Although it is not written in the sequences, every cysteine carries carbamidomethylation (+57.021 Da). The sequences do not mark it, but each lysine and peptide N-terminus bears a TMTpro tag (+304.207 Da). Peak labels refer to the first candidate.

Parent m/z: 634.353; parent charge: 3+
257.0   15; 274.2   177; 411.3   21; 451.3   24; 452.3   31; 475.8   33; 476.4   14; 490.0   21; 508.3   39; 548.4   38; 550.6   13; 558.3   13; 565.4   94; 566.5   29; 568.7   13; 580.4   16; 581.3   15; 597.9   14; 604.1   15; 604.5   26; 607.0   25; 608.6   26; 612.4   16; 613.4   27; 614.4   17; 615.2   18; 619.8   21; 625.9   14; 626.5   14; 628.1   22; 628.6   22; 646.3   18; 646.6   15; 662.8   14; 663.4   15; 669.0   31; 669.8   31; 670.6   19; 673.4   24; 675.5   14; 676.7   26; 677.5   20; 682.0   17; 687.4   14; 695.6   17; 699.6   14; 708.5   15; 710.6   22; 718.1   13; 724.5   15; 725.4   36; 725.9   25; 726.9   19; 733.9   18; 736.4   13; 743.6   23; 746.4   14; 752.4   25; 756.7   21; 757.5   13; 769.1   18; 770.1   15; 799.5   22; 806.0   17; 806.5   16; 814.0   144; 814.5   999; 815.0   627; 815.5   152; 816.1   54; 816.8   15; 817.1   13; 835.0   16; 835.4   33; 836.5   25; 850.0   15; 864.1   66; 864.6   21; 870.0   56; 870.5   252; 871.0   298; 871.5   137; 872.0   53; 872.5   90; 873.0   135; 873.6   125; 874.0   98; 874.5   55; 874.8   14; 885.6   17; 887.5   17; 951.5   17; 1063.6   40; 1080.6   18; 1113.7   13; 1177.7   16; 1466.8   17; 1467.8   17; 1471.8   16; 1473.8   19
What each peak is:
274.2  y2
411.3  y4++
475.8  y5++
669.0  y8++
725.4  y9++
452.3  b1
565.4  b2
814.5  b8++
864.1  b9++
628.6  precursor-H2O+++
566.5  b2 isotope
Putative peptide: FLPCEEKDVR (0.99)
Calculated mass: 1900.0374 Da; Explained intensity: 29%; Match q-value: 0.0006; Protein match: ADAM metallopeptidase domain 7 (ADAM7, A0A5K1VF20); Position in protein: 546-555

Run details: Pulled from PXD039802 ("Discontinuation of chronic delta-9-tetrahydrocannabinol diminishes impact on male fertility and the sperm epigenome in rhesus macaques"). Taxon: Macaca mulatta. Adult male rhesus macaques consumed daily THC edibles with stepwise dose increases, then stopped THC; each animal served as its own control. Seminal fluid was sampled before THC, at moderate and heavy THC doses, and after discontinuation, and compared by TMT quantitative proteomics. Experimental condition: run type: fraction series; material: seminal fluid; mixed conditions: pre-THC, moderate THC, heavy THC and post-discontinuation samples plus pooled reference. Digestion enzyme: trypsin. Measured on Orbitrap Fusion. Expect fragment mass errors of up to 0.5 m/z.